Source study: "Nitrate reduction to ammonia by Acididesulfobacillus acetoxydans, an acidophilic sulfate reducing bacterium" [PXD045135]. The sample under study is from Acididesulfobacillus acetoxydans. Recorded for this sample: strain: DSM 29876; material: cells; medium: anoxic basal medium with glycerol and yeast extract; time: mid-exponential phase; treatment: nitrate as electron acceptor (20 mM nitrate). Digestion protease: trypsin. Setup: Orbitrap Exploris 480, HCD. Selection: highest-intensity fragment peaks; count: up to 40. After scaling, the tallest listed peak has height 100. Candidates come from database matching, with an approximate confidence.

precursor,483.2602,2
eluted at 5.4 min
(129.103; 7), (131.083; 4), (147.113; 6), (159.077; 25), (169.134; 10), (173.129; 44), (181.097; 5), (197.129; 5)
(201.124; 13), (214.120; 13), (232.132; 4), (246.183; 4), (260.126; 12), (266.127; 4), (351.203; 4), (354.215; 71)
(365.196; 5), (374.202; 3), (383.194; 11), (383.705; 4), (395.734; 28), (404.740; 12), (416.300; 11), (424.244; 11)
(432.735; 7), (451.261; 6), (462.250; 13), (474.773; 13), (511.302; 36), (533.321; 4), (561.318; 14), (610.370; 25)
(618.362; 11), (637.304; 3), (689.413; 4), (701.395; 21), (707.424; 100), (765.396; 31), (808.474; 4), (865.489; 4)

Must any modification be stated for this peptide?
Yes, the following: oxidation on M3.

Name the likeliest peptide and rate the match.
  TVM(ox)SDIRK | high, 99%

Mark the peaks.
y1-18 129.103, y1 147.113, a2 173.129, b2 201.124, y3 416.300, y7^2+ 432.735, prec-64^2+ 451.261, y5 618.362, y6-64 701.395, y6 765.396
Another precursor seems to contribute: TGTPVGAHVK [z=2] - b2 159.077, y2 246.183, b3 260.126, y5 511.302, y6 610.370, y7 707.424, y8 808.474, y9 865.489